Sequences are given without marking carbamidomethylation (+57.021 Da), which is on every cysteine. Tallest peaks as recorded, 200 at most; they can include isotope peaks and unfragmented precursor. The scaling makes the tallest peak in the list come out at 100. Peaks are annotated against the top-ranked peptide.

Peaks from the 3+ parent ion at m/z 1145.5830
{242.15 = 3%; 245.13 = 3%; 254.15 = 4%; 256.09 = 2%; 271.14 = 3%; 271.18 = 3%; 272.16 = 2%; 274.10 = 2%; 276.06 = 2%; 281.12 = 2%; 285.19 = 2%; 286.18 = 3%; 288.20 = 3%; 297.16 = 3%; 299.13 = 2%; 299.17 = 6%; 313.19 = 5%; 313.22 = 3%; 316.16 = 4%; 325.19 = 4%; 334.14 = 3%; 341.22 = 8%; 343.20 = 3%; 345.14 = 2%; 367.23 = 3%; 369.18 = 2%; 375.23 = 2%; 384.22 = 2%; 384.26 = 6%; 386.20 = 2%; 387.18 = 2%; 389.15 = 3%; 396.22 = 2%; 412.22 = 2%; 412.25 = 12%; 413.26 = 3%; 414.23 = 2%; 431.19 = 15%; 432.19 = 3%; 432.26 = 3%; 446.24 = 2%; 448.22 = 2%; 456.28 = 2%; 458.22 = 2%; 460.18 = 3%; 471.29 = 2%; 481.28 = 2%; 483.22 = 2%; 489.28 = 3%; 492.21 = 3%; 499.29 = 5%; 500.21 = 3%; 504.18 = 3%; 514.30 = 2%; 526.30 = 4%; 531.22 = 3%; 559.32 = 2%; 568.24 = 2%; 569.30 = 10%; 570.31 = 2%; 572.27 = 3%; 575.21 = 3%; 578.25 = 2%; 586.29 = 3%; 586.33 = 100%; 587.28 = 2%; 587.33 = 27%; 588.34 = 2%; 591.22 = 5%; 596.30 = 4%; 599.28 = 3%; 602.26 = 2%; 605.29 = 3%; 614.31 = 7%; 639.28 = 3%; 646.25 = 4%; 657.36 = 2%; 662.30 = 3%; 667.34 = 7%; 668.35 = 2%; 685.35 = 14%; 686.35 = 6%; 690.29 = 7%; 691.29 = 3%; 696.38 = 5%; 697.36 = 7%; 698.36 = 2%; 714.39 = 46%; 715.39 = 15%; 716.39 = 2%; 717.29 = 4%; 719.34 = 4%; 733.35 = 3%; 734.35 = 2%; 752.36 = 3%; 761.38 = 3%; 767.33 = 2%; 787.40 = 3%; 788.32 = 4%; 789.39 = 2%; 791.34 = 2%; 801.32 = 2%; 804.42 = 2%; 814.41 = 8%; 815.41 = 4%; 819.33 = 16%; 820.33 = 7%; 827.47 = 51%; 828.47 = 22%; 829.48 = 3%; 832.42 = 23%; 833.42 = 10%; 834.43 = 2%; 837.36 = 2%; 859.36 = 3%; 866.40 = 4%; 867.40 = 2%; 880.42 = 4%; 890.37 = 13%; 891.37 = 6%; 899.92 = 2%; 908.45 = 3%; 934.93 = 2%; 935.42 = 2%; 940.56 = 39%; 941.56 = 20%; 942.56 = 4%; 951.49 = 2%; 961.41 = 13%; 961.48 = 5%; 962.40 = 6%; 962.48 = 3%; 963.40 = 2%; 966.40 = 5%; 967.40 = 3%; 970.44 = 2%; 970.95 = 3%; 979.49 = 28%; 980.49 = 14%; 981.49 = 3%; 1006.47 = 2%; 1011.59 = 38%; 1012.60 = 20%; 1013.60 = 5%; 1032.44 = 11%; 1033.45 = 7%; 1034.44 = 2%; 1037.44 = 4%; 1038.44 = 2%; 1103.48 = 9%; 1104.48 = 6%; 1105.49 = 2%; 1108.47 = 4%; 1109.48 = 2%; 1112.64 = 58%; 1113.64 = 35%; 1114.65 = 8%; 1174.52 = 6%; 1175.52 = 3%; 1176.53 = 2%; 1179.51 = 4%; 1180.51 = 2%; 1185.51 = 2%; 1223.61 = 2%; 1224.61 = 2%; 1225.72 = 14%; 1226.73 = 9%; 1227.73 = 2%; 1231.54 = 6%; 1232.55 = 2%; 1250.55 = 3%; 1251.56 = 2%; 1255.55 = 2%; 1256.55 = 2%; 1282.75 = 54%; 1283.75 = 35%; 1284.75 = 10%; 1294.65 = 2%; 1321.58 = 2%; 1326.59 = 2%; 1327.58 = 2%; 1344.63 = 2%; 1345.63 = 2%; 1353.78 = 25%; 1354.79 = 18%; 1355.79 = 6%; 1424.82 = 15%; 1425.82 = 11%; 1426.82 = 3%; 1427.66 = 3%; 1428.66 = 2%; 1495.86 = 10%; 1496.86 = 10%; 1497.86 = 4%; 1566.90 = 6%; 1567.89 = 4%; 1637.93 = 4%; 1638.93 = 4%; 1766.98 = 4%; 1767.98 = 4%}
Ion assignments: 242.15 int(IQ), 245.13 int(FP), 254.15 int(LAS-H2O), 256.09 int(ASD-H2O), 271.14 int(AAAG), 271.18 y2-NH3, 272.16 int(LAS), 274.10 int(ASD), 276.06 int(DC), 286.18 int(ITA), 288.20 y2, 299.13 int(PGGS), 313.19 int(AAGI), 313.22 a4, 316.16 int(PFA), 334.14 int(DAF), 341.22 b4, 343.20 int(AGIT), 345.14 int(ASDA), 375.23 y3, 384.26 a5, 387.18 int(LASD), 389.15 int(CVE), 396.22 int(IQPG), 412.22 int(PGGSI), 412.25 b5, 413.26 b5 iso1, 431.19 int(PFAD), 432.19 int(PFAD) iso1, 432.26 y4, 460.18 int(CVEA), 471.29 a6, 481.28 b6-H2O, 489.28 y5, 499.29 b6, 504.18 int(DCVE), 569.30 y6-NH3, 570.31 y6-NH3 iso1, 586.33 y6, 587.33 y6 iso1, 588.34 y6 iso2, 591.22 int(PFADC), 596.30 b7-H2O, 614.31 b7, 657.36 a8, 667.34 b8-H2O, 668.35 b8-H2O iso1, 685.35 b8, 686.35 b8 iso1, 690.29 int(PFADCV), 691.29 int(PFADCV) iso1, 696.38 y7-H2O, 697.36 y7-NH3, 698.36 y7-NH3 iso1, 714.39 y7, 715.39 y7 iso1, 716.39 y7 iso2, 804.42 a9, 814.41 b9-H2O, 815.41 b9-H2O iso1, 827.47 y8, 828.47 y8 iso1, 829.48 y8 iso2, 832.42 b9, 833.42 b9 iso1, 834.43 b9 iso2, 940.56 y9, 941.56 y9 iso1, 942.56 y9 iso2, 951.49 a10, 961.48 b10-H2O, 962.48 b10-H2O iso1, 979.49 b10, 980.49 b10 iso1, 981.49 b10 iso2, 1011.59 y10, 1012.60 y10 iso1, 1013.60 y10 iso2, 1112.64 y11, 1113.64 y11 iso1, 1114.65 y11 iso2, 1223.61 b12, 1224.61 b12 iso1, 1225.72 y12, 1226.73 y12 iso1, 1227.73 y12 iso2, 1282.75 y13, 1283.75 y13 iso1, 1284.75 y13 iso2, 1294.65 b13, 1353.78 y14, 1354.79 y14 iso1, 1355.79 y14 iso2, 1424.82 y15, 1425.82 y15 iso1, 1426.82 y15 iso2, 1495.86 y16, 1496.86 y16 iso1, 1497.86 y16 iso2, 1566.90 y17, 1567.89 y17 iso1, 1637.93 y18, 1638.93 y18 iso1, 1766.98 y19, 1767.98 y19 iso1
ID: GAVLASDAFFPFADCVEAAAAAGITAIIQPGGSIR
Match probability: 99%
Calculated monoisotopic mass: 3433.7340 Da
Explained intensity: 77%
Bonds covered: 27 of 34
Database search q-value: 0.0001
Source protein: Bifunctional purine biosynthesis protein PurH (purH, A3DEU9)
Protein positions: 455-489
Precursor neutral mass: 3433.727 Da
Residues whose order the peaks leave open: G1-L4, P11-F12, D14-V16, I34-R35

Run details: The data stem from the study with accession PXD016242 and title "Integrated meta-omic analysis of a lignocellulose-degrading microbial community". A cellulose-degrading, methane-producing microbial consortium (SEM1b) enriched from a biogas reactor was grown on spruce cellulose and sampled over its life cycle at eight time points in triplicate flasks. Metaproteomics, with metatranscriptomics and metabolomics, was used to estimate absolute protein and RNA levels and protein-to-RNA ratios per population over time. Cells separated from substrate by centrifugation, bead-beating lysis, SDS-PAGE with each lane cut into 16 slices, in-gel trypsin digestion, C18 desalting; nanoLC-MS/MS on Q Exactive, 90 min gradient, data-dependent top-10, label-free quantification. Digestion of the proteins employed trypsin. For these measurements the instrument was Q Exactive and fragmentation was done by HCD.